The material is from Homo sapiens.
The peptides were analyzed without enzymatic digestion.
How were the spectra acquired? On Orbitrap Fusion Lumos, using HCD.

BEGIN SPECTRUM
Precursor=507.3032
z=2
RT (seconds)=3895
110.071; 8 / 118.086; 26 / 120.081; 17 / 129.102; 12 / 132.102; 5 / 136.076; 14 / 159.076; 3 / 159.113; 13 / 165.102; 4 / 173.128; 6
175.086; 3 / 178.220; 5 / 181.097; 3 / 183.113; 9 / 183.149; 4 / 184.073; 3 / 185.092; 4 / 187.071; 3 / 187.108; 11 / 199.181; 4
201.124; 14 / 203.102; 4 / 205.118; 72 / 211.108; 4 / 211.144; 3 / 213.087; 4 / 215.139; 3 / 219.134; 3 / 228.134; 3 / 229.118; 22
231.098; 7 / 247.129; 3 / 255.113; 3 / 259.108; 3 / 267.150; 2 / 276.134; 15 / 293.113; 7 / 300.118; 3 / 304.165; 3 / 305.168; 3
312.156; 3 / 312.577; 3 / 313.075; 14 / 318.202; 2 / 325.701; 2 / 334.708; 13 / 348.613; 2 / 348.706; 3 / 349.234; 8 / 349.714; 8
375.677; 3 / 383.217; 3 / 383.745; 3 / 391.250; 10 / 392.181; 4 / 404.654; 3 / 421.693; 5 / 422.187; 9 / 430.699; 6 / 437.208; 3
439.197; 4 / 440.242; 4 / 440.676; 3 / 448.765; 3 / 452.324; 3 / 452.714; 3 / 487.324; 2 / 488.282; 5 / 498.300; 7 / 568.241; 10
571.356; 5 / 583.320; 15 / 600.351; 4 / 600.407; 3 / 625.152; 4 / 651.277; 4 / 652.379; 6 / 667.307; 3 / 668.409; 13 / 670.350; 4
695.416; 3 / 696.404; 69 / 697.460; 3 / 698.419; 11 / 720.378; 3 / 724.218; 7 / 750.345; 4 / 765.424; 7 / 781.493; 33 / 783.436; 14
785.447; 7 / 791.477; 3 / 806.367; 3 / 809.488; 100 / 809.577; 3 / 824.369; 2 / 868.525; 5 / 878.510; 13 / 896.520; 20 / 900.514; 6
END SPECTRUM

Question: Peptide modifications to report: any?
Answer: Nope.

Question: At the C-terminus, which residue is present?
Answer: Valine, written V.

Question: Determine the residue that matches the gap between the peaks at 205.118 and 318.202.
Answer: Observed 113.084, residue mass 113.084, matched to leucine or isoleucine (L/I).

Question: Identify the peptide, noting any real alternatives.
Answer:
  LPRDTLLSV - 95%

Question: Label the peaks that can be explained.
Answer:
118.086	y_1
173.128	internal-LS-CO
183.113	internal-LS-H2O
183.149	a_2
187.108	y_2-H2O
201.124	internal-LS
205.118	y_2
211.144	b_2
215.139	internal-TL
318.202	y_3
348.706	b_6++
349.234	b_3-H2O
448.765	b_8++
498.300	parent-H2O++
583.320	b_5
668.409	a_6
696.404	b_6
781.493	a_7
785.447	y_7-H2O
791.477	b_7-H2O
809.488	b_7
868.525	a_8
878.510	b_8-H2O
896.520	b_8
900.514	y_8

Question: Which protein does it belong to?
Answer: Cap-specific mRNA (nucleoside-2'-O-)-methyltransferase 1 (CMTR1, Q8N1G2), residues 631 to 639.